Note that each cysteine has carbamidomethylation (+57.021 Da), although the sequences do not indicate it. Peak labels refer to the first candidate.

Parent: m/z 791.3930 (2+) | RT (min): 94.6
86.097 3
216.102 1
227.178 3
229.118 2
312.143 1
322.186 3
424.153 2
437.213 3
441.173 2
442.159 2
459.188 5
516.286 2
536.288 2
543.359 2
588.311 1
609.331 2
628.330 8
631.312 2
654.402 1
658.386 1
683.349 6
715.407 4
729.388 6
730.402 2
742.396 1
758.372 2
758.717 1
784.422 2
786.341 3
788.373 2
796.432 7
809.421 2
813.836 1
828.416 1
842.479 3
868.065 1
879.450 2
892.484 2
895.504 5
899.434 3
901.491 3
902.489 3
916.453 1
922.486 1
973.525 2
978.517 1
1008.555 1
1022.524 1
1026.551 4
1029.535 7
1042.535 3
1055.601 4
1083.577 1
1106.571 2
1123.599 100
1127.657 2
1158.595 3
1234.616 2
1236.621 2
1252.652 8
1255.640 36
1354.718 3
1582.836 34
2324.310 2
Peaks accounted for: 86.097: imm. L/I | 322.186: y2 | 437.213: y3 | 441.173: b5-H2O | 442.159: b5-NH3 | 459.188: b5 | 536.288: y4 | 683.349: y5 | 786.341: b8 | 796.432: y6 | 895.504: y7 | 899.434: b9 | 1026.551: y8 | 1106.571: y9-NH3 | 1123.599: y9 | 1234.616: y10-H2O | 1252.652: y10
Proposed peptides: {"GGSQEPMVLFVDFR": 0.99}
Formula: C71H108N18O21S | Monoisotopic mass: 1580.7657 Da | Error: +3.6 ppm | Cleavages seen: 9 of 13 | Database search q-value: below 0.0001 | Precursor neutral mass: 1580.771 Da | Stretches of unproven order: G1-Q4, F13-R14

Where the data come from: The sample material stems from Pseudomonas fluorescens. Conditions of this sample: material: cells; medium: BHI broth; time: 24 h growth; extract: whole-cell lysate, tryptic digest. The protein sample was treated with trypsin for digestion. Which instrument? TripleTOF 6600.